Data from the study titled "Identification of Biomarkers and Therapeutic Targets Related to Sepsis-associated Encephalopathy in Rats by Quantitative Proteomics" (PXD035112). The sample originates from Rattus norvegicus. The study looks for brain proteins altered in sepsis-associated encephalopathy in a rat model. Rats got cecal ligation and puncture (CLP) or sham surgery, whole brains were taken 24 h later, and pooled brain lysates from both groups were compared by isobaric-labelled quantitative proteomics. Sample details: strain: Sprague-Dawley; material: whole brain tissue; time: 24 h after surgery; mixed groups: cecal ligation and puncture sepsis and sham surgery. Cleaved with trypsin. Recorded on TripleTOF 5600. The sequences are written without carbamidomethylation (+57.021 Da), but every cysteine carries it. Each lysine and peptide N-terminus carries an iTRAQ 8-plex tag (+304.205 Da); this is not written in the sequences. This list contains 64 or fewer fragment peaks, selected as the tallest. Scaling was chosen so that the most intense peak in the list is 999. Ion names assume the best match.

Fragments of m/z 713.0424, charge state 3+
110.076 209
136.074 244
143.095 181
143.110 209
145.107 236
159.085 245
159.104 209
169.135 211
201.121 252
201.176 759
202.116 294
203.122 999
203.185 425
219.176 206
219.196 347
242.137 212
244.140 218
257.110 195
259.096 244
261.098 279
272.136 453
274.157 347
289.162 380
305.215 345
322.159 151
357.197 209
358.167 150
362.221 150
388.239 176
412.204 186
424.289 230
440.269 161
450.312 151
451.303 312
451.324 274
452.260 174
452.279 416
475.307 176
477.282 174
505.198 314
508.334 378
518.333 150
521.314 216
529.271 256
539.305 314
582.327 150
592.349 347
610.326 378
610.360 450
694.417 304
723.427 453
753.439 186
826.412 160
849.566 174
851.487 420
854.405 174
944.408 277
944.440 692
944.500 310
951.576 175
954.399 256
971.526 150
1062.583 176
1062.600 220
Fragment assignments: 272.136 -> y2-NH3; 289.162 -> y2; 424.289 -> a1; 452.279 -> b1; 529.271 -> y9 2+; 539.305 -> b2; 592.349 -> b3-H2O; 610.360 -> b3; 723.427 -> b4; 851.487 -> b5; 944.440 -> y8; 1062.583 -> b7-H2O
Peptide matches: {"FSALQQTLPVENTDNR": "99%"}
Modifications: only the fixed ones; Theoretical neutral mass: 2136.1118 Da; Matched intensity: 26%; Backbone bonds with an ion: 8 of 15; Order not shown by the fragments: Q6-T7, P9-D14, N15-R16